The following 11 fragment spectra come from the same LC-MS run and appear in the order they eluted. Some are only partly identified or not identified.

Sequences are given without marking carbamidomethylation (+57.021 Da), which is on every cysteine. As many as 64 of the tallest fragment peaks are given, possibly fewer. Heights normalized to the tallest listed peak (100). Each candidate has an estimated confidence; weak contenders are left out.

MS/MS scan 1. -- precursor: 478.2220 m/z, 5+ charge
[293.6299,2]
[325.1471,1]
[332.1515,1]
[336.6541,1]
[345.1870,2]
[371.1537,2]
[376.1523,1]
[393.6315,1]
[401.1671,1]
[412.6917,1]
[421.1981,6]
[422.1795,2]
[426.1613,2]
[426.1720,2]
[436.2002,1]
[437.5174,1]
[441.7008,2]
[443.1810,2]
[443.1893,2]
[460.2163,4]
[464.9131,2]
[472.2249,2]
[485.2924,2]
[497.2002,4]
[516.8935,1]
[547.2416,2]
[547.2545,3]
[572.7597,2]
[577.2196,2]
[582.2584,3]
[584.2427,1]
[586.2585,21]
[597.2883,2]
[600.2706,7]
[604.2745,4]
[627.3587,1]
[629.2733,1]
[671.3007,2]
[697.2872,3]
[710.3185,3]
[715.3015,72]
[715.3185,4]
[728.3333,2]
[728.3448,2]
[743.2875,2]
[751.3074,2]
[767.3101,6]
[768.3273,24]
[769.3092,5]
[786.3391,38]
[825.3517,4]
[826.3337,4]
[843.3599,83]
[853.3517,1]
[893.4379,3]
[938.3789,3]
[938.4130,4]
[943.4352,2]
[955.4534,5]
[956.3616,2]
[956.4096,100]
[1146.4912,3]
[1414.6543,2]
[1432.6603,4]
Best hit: not identified
Precursor neutral mass: 2386.074 Da

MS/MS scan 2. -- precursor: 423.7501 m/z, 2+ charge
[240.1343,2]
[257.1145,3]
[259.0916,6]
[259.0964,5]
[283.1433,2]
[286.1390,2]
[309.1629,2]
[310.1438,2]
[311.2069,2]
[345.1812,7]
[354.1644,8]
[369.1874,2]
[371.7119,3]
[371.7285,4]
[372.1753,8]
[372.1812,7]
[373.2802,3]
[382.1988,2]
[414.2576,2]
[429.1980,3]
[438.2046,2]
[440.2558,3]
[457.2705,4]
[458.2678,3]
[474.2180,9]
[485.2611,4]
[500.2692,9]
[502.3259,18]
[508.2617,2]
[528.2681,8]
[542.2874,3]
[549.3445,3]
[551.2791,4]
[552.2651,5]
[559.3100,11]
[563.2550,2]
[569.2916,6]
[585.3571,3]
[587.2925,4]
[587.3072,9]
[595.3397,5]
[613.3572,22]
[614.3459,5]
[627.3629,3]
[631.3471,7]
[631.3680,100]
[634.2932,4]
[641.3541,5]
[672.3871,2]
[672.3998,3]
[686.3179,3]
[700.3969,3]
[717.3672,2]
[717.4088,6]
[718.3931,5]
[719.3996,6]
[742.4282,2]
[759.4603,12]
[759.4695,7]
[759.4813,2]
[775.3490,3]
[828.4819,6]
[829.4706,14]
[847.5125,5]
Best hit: SKEELLK - 90%
Precursor neutral mass: 845.486 Da
Assignments:
259.0916,int EE
345.1812,b3
354.1644,int EEL-18
372.1753,int EEL
373.2802,y3
474.2180,b4
485.2611,int EELL
502.3259,y4
559.3100,a5
569.2916,b5-18
587.3072,b5
613.3572,y5-18
614.3459,y5-17
631.3680,y5
672.3998,a6
700.3969,b6
742.4282,y6-17
759.4603,y6

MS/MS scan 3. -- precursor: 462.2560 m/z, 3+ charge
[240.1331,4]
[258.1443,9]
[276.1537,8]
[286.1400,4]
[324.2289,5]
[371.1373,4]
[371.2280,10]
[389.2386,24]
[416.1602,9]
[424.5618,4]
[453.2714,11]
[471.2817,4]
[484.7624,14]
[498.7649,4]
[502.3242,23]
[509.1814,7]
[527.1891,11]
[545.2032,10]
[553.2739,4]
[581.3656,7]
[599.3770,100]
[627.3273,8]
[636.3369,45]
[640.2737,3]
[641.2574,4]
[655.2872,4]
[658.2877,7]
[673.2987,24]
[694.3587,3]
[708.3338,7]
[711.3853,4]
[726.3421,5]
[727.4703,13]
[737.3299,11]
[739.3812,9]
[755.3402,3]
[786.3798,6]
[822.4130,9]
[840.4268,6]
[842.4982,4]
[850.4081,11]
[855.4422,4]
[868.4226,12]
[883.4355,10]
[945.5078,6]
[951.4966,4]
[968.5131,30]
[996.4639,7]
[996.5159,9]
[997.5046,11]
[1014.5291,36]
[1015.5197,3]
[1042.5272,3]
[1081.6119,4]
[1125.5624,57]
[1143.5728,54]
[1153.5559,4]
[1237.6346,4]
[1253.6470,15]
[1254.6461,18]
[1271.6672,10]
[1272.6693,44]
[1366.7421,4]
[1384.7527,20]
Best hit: no peptide assigned
Precursor neutral mass: 1383.746 Da

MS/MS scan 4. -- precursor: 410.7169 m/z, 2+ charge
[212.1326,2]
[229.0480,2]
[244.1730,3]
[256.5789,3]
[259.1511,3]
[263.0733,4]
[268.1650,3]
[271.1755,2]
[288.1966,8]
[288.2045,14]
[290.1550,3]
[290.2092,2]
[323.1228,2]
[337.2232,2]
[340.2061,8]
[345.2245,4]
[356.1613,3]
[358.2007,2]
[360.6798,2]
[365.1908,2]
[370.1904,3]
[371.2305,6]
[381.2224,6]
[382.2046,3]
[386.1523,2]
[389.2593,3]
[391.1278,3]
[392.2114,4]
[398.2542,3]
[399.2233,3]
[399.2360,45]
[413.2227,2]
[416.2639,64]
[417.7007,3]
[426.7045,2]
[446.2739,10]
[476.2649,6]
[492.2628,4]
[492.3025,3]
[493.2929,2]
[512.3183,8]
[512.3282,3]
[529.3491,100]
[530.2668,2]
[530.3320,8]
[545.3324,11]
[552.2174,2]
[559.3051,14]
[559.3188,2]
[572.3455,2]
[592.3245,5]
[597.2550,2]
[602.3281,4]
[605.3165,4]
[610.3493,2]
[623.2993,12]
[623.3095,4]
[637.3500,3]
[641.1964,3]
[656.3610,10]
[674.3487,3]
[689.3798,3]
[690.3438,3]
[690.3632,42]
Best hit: no reliable match
Precursor neutral mass: 819.419 Da

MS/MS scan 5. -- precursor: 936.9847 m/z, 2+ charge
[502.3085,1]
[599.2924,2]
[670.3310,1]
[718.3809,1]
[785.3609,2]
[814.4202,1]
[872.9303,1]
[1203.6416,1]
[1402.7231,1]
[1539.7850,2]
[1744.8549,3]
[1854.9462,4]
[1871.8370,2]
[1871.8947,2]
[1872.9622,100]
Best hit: no peptide assigned
Precursor neutral mass: 1871.955 Da

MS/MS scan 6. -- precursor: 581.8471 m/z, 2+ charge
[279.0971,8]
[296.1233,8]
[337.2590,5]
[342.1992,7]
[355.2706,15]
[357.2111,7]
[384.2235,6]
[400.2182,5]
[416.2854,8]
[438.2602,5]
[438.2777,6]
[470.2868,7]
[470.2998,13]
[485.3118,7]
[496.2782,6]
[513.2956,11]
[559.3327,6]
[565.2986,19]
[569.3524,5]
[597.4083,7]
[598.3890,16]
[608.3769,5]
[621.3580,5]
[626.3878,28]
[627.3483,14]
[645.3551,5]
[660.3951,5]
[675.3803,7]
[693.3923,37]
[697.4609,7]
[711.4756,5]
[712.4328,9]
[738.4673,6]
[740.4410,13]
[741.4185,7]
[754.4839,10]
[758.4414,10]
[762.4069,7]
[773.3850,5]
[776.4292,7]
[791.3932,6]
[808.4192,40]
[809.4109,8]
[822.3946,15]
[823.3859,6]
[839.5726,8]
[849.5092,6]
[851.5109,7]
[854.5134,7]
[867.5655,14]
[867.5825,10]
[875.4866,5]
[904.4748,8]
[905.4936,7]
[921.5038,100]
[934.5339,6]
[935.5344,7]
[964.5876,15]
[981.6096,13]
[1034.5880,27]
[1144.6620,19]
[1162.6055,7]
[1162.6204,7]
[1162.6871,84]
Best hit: unidentified
Precursor neutral mass: 1161.680 Da

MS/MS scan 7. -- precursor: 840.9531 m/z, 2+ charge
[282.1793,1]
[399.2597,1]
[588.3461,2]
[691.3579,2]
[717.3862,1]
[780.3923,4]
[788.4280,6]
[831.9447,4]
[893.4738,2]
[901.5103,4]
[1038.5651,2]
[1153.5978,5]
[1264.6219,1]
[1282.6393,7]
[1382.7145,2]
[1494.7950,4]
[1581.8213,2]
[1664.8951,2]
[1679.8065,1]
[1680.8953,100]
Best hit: unassigned
Precursor neutral mass: 1679.892 Da

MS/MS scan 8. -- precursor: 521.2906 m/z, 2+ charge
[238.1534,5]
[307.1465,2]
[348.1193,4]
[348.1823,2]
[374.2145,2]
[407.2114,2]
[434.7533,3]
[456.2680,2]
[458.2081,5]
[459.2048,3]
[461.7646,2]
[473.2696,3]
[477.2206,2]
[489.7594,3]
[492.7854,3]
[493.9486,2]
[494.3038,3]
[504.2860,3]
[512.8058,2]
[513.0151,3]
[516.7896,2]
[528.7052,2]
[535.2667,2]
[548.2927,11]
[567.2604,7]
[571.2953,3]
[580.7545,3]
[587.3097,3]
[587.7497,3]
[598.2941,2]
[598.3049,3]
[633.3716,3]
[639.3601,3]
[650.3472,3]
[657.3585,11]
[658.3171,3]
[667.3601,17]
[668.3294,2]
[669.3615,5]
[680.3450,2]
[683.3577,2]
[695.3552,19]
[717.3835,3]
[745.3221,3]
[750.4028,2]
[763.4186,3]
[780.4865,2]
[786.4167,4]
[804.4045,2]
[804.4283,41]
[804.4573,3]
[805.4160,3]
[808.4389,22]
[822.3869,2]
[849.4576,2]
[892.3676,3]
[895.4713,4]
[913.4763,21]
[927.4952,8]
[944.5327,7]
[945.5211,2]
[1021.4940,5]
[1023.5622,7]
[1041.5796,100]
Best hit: not identified
Precursor neutral mass: 1040.567 Da

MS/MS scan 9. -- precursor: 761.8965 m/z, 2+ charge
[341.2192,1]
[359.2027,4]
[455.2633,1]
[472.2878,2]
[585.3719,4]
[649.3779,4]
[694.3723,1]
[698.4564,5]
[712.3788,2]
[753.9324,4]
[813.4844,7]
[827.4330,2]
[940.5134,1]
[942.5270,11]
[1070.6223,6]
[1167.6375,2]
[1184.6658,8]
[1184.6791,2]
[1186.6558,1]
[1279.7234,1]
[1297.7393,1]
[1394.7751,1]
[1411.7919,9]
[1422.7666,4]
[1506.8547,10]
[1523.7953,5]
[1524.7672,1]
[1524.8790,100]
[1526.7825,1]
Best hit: none found
Precursor neutral mass: 1521.778 Da

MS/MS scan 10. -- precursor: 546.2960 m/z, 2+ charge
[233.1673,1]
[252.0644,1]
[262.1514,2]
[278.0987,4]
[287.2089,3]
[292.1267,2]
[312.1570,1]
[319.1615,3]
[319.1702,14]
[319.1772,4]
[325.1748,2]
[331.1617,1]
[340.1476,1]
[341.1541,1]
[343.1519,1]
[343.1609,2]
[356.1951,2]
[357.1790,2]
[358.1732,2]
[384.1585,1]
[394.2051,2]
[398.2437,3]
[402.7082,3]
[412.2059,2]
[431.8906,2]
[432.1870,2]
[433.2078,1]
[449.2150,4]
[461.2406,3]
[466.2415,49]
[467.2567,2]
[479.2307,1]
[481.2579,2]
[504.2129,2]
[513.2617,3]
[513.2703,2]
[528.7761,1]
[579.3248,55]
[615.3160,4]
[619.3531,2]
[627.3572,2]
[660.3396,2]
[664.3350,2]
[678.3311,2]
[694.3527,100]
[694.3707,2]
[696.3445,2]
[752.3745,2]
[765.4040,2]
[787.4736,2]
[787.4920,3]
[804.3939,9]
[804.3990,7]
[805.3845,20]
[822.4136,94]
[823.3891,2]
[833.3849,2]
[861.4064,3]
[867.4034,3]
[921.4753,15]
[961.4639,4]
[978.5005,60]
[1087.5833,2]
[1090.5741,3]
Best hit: no reliable match
Precursor neutral mass: 1090.577 Da

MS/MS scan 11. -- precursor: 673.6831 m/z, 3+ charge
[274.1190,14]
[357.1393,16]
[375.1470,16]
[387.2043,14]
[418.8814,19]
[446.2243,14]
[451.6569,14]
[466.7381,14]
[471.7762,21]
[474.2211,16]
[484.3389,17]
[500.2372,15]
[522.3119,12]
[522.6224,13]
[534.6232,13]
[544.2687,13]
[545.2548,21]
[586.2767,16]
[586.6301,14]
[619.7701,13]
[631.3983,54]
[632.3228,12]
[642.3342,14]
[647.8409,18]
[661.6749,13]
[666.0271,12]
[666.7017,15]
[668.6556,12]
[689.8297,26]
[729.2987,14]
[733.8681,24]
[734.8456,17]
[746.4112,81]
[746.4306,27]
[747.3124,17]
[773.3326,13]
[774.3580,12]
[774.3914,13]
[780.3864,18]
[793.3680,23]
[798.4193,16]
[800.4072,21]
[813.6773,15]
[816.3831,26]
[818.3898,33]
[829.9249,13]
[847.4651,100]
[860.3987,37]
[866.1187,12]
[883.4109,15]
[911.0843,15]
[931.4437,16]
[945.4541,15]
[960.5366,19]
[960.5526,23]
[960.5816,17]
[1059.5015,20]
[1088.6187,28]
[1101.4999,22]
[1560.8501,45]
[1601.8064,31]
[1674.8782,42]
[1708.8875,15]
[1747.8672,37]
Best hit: unknown
Precursor neutral mass: 2018.027 Da

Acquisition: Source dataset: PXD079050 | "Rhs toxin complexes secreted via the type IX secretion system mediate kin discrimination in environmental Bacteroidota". The material is from Chryseobacterium nematophagum. Sample conditions: material: culture supernatant (secreted proteins); time: overnight culture; extract: TCA precipitation. The proteins had been digested by trypsin. These spectra were measured on timsTOF HT.